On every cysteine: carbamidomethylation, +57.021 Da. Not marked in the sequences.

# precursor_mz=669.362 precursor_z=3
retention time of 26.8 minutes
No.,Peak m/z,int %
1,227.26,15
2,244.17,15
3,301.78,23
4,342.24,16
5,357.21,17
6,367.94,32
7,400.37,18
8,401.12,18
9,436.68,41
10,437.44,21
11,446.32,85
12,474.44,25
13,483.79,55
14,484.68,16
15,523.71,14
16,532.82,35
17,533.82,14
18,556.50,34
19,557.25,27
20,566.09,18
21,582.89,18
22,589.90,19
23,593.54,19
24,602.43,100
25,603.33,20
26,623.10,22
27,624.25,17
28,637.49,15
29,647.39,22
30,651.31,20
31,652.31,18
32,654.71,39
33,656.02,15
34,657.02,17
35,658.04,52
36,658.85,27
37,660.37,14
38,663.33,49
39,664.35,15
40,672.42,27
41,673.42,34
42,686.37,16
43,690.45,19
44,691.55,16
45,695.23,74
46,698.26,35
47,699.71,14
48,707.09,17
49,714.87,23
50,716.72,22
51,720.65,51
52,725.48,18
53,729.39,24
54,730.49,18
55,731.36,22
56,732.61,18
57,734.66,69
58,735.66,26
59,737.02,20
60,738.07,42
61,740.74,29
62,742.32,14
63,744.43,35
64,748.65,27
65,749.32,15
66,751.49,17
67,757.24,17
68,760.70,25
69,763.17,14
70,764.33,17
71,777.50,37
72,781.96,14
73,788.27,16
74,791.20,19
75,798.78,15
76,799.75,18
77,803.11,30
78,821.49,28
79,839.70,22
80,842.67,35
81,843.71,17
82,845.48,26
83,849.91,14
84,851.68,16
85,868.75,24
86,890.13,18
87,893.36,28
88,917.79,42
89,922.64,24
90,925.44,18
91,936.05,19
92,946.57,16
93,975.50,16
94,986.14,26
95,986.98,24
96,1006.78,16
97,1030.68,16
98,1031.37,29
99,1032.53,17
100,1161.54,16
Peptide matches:
- ILSLHVNPTGETAAPPNFK: very strong, 99%
PTMs: none
Molecular formula: C91H144N24O27
Theoretical neutral mass: 2005.0633 Da
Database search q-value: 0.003
Protein match: Nematode cuticle collagen N-terminal domain-containing protein (col-184, Q19470)
Protein positions: 60-78
Species: Caenorhabditis elegans
Order taken from the database: S3-V6, P8-T9, G10-E11, P16-K19
Annotation:
b2 227.26
y5 602.43
y5 iso1 603.33
y13²⁺ 672.42
y6 673.42
y7 744.43
b15²⁺ 751.49
b7 777.50
y8 845.48
b9 975.50
b11 1161.54

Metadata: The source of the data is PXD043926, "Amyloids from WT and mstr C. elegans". The specimen is from Caenorhabditis elegans. Recorded for this sample: strain: N2; genotype: wild type; material: whole worms; time: young adult; extract: amyloid enrichment (water-recovered, NaCl-precipitated insoluble fraction). Proteolysis: trypsin. Fragmentation was carried out by HCD, with Orbitrap Fusion Lumos as the instrument. Fragments were measured at unit resolution, so match them within 0.5 m/z.